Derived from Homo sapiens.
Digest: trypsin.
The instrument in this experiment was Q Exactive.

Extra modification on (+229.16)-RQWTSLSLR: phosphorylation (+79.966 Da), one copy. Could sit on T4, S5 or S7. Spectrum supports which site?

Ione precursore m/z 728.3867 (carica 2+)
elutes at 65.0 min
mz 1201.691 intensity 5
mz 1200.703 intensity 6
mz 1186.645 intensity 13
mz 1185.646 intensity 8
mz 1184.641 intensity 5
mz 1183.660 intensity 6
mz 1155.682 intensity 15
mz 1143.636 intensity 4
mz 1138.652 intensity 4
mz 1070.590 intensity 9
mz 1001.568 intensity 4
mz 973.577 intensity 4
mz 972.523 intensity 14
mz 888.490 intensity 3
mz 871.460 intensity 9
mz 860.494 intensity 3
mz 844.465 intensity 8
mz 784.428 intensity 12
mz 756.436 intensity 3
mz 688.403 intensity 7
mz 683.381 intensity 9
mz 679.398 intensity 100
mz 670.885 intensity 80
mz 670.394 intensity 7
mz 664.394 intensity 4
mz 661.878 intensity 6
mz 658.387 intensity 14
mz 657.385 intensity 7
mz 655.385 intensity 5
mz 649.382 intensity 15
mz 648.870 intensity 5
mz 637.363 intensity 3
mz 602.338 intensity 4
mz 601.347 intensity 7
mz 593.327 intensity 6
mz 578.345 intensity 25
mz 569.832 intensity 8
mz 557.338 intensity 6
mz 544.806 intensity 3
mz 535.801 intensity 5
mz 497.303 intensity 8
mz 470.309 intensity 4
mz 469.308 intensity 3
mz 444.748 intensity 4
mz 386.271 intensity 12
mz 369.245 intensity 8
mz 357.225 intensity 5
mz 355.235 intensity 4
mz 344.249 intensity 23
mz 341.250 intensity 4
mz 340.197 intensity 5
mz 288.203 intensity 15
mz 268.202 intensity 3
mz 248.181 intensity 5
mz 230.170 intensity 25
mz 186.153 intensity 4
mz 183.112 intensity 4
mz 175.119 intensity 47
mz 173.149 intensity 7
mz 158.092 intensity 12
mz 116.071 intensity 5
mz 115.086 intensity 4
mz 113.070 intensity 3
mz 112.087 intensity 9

The site is S7: (+229.16)-RQWTSLS(+79.97)LR. Placement on S7 fits b5++ at 444.748, b5 at 888.490 and b6 at 1001.568; placement on S5 does not. A modification at S7 accounts for b5++ at 444.748, b5 at 888.490 and b6 at 1001.568, whereas one at T4 does not.

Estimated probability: 0.99
Ion assignments:
mz,ion
112.087,Imm-R-NH3
158.092,y1-NH3
175.119,y1
230.170,whole tag
288.203,y2
357.225,y3-H3PO4
386.271,b1
444.748,b5++
470.309,y4-H3PO4
497.303,b2-NH3
535.801,b7-H3PO4++
557.338,y5-H3PO4
658.387,y6-H3PO4
679.398,precursor-H3PO4++
683.381,b3-NH3
784.428,b4-NH3
844.465,y7-H3PO4
860.494,a5
871.460,b5-NH3
888.490,b5
972.523,y8-H3PO4
973.577,a6
1001.568,b6
1070.590,b7-H3PO4